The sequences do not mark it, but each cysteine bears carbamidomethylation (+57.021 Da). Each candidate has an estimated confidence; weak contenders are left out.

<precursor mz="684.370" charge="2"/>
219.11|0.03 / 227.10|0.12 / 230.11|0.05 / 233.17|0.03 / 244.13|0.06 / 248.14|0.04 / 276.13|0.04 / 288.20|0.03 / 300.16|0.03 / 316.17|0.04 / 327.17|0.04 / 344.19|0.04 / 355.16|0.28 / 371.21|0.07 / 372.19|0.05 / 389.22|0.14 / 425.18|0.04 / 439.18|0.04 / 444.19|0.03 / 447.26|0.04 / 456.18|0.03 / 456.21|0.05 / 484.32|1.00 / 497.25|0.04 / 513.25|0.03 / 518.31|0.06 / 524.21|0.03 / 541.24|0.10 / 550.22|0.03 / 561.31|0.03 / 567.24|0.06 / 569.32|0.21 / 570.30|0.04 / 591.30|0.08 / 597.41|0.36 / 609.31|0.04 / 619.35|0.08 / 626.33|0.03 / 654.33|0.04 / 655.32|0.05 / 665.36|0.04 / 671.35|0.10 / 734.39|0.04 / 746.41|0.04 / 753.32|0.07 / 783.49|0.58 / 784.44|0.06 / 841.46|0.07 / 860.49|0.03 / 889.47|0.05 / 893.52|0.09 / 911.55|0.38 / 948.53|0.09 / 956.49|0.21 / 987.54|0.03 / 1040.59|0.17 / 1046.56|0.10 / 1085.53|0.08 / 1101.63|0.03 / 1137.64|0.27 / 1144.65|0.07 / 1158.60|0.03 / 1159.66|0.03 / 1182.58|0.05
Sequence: ETPEQWIPVLR (99%)
Molecular formula: C63H98N16O18
Explained intensity: 59%
Bonds covered: 7 of 10
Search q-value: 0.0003
Neutral mass: 1366.725 Da
Residues the ladder does not order: E1-T2, P8-V9, L10-R11
Peak identities: 227.10 internal PE; 288.20 y2; 300.16 a3; 355.16 internal PEQ; 444.19 internal EQW; 456.21 internal TPEQ; 484.32 y4; 541.24 internal PEQW; 567.24 b5-H2O; 569.32 y9^2; 597.41 y5; 753.32 b6-H2O; 783.49 y6; 911.55 y7; 1040.59 y8; 1137.64 y9

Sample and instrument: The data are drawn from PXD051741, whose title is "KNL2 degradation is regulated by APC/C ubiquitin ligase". Species of origin: Arabidopsis thaliana. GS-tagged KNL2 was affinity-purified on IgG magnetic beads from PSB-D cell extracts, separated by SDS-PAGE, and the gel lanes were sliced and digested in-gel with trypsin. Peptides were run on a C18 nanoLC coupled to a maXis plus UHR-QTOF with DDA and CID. Sample details: extract: IgG bead affinity purification, in-gel tryptic digest. The protein sample was treated with trypsin for digestion. Spectra were acquired on maXis.